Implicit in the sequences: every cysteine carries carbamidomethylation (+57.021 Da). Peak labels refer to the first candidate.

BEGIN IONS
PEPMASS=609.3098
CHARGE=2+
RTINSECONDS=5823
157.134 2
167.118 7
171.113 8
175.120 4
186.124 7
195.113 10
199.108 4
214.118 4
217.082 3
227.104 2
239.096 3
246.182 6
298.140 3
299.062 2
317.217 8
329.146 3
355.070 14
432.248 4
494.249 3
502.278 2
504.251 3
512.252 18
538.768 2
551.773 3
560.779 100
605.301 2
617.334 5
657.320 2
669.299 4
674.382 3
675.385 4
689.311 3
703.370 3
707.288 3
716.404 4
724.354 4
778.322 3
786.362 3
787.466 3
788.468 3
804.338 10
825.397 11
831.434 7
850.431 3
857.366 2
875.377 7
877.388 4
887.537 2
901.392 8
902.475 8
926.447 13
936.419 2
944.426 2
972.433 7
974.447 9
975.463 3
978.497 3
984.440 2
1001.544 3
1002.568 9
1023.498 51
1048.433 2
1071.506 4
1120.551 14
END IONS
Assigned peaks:
y(1) +R	175.120
y(5)	504.251
y(6) +L	617.334
y(7) +V	716.404
y(8) +D	831.434
y(9) +A	902.475
y(10) +V	1001.544
b(2) +N[Deamidated]T	217.082
b(3)-H2O	298.140
Top hit: N[Deamidated]TVADVLNTGGR
Confidence in the match: 0.85
PTMs: deamidation on N1; Calculated mass: 1216.6048 Da; Mass error: +0.2 ppm; Explained intensity: 8%; Bond coverage: 7 of 11; Source protein: Probable cytosol aminopeptidase (pepA, O67868); Protein positions: 420-431; Neutral mass: 1216.605 Da; Order not shown by the fragments: N1-T2, N8-G11

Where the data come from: The sample analysed here came from Aquifex aeolicus. Conditions of this sample: strain: VF5; material: cells; medium: SME mineral medium with thiosulfate under H2/CO2; time: late exponential phase; extract: total protein extract (5% SDS), S-Trap digestion. The protein sample was treated with trypsin for digestion. How were the spectra acquired? On Q Exactive, using HCD.